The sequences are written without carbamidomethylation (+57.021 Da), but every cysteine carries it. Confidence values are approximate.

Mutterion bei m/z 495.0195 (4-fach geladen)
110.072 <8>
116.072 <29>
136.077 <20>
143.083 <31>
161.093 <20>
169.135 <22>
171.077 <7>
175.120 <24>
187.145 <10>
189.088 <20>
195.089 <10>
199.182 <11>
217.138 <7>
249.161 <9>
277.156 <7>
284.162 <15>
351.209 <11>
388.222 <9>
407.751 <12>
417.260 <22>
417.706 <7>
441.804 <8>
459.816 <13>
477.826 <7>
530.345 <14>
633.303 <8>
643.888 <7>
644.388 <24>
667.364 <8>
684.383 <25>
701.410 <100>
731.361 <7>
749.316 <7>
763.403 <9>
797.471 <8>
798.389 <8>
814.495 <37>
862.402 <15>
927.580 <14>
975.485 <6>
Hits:
1. STLMGHM[+15.9949]LYLLGNINKR: 0.65
2. STLM[+15.9949]GHMLYLLGNINKR: 0.35
The fragments leave the site open.
Protein match: HBS1-like protein (HBS1L, Q9Y450)
Taxon: Homo sapiens
Precursor neutral mass: 1976.049 Da
Labelled peaks under the best match: 175.12 y(1) +R, 417.26 y(3) +NK, 530.35 y(4) +I, 644.39 y(5) +N, 701.41 y(6) +G, 351.21 y(6) 2+, 814.50 y(7) +L, 407.75 y(7) 2+, 927.58 y(8) +L, 189.09 b(2) +ST, 684.38 y(6)-NH3, 797.47 y(7)-NH3, 171.08 b(2)-H2O, 284.16 b(3)-H2O, 161.09 a(2), 195.09 int GH, 249.16 int LY-CO, 277.16 int LY, 110.07 imm H, 136.08 imm Y

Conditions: Sample: Homo sapiens. Protein digestion was performed with trypsin. Fragmentation | HCD.